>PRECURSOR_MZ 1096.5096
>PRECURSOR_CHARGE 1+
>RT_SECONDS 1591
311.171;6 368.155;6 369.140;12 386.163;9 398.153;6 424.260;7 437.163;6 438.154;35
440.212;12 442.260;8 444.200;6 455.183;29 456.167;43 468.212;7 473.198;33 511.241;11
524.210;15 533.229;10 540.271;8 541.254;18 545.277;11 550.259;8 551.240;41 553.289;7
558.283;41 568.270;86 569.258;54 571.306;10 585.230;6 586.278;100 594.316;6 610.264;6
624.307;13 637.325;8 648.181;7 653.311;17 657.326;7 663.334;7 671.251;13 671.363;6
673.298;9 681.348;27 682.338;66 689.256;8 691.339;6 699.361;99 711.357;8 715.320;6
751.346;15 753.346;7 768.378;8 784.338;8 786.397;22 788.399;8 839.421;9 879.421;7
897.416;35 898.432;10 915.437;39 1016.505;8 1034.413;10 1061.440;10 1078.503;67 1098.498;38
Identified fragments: 386.163 (b3), 398.153 (y3), 442.260 (int. QSII), 455.183 (b4-H2O), 456.167 (b4-NH3), 473.198 (b4), 511.241 (y4), 558.283 (a5), 568.270 (b5-H2O), 569.258 (b5-NH3), 586.278 (b5), 624.307 (y5), 671.363 (a6), 681.348 (b6-H2O), 682.338 (b6-NH3), 699.361 (b6), 711.357 (y6), 768.378 (b7-H2O), 786.397 (b7), 839.421 (y7), 897.416 (b8-H2O), 898.432 (b8-H2O+i), 915.437 (b8), 1078.503 (precursor-H2O)
Peptide call: QEQSIISEY
Est. probability: 0.99
PTMs: none | Calculated mass: 1095.5084 Da | Mass error: -5.6 ppm | Explained intensity: 65% | Cleavages seen: 7 of 8 | Protein's organism: Homo sapiens | Order not fixed by the main ion series: Q1-E2

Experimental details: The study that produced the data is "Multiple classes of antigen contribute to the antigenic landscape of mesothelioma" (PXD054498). The sample was obtained from Homo sapiens. Conditions of this sample: material: pleural effusion cells; clinical group: epithelioid malignant pleural mesothelioma; extract: HLA class I peptides (W6/32 immunoprecipitation). Take into account that no protease digestion was applied to these peptides. Data were collected on Bruker Daltonics timsTOF series.